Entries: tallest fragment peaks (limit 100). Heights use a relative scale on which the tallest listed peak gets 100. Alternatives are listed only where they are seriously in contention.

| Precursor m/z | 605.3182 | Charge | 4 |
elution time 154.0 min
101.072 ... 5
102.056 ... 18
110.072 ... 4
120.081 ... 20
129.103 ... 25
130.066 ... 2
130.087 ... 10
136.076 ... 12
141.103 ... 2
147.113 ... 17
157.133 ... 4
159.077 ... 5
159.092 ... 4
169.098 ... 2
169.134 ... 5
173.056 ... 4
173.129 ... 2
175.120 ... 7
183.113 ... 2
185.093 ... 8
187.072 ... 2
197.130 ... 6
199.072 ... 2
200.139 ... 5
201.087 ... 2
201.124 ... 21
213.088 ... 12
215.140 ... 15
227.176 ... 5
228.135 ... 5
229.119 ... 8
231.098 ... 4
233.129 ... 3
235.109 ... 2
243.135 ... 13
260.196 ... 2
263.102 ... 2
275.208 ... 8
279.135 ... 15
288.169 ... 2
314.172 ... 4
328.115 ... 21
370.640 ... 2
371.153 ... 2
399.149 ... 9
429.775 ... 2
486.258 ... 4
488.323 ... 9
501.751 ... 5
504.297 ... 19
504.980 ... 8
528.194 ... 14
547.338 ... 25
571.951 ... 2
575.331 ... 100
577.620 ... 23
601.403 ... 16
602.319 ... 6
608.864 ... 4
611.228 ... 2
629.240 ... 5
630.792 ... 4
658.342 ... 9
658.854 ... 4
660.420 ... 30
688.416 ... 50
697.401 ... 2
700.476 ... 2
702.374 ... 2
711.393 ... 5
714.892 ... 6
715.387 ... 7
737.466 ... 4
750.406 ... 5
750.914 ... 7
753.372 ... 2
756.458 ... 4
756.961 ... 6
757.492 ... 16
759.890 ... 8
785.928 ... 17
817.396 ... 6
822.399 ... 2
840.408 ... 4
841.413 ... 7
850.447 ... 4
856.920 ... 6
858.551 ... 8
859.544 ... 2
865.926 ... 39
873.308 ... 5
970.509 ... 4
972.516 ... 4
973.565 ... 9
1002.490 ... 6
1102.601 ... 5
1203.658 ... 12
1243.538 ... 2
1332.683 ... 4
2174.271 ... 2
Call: RVTFALPDDAETEDTGVLNVKK (prob. 0.99)
PTMs: none | Molecular formula: C105H172N28O37 | Theoretical neutral mass: 2417.2438 Da | Source protein: U3 small nucleolar ribonucleoprotein protein MPP10 (MPHOSPH10, O00566) | Stretches of unproven order: R1-F4, N19-V20
Peak assignments: 147.113: y1; 275.208: y2; 488.323: y4; 601.403: y5; 700.476: y6; 757.492: y7; 858.551: y8; 429.775: y8++; 973.565: y9; 1102.601: y10; 1203.658: y11; 1332.683: y12; 702.374: y13++; 759.890: y14++; 817.396: y15++; 865.926: y16++; 577.620: y16+++; 504.297: b4; 575.331: b5; 288.169: b5++; 688.416: b6; 129.103: y1-H2O; 130.087: y1-NH3; 658.342: y12-NH3++; 856.920: y16-H2O++; 547.338: a5; 660.420: a6; 159.077: internal TG; 173.129: internal VT-CO; 183.113: internal VT-H2O; 185.093: internal PD-CO; 187.072: internal DA; 200.139: internal LN-CO; 201.087: internal AE; 201.124: internal VT; 213.088: internal PD; 228.135: internal LN; 231.098: internal ET; 328.115: internal PDD; 399.149: internal PDDA; 528.194: internal PDDAE; 629.240: internal PDDAET; 102.056: Imm-E; 120.081: Imm-F

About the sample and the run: This one is from Homo sapiens. Experimental condition: material: cell line; strain: IGROV1. enzyme=trypsin. Peptides were fragmented with HCD.